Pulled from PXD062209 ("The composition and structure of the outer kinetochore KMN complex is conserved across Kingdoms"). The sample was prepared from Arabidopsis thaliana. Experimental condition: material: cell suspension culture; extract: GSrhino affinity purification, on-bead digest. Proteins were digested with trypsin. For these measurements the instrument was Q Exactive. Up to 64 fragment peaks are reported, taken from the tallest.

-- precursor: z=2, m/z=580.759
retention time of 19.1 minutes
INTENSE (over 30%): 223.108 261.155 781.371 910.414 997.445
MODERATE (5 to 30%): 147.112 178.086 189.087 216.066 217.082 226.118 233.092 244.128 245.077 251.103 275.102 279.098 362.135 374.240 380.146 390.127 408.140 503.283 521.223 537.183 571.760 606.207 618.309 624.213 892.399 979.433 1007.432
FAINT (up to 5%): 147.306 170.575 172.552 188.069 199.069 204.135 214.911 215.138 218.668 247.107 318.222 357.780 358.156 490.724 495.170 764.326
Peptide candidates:
1. YSEYDEINK 99%
Modified residues: none | Calculated mass: 1159.5033 Da | Bond coverage: 8 of 8 | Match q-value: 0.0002 | Residues the ladder does not order: none
Annotated peaks:
147.112  y_1
189.087  internal-SE-28
199.069  internal-SE-18
217.082  internal-SE
223.108  a_2
233.092  b_2-18
244.128  y_2-17
245.077  internal-DE
251.103  b_2
261.155  y_2
279.098  internal-YD
362.135  b_3-18
374.240  y_3
380.146  b_3
390.127  internal-EYD-18
408.140  internal-EYD
495.170  internal-SEYD
503.283  y_4
521.223  internal-YDEI
537.183  internal-EYDE
618.309  y_5
781.371  y_6
892.399  y_7-18
910.414  y_7
979.433  y_8-18
997.445  y_8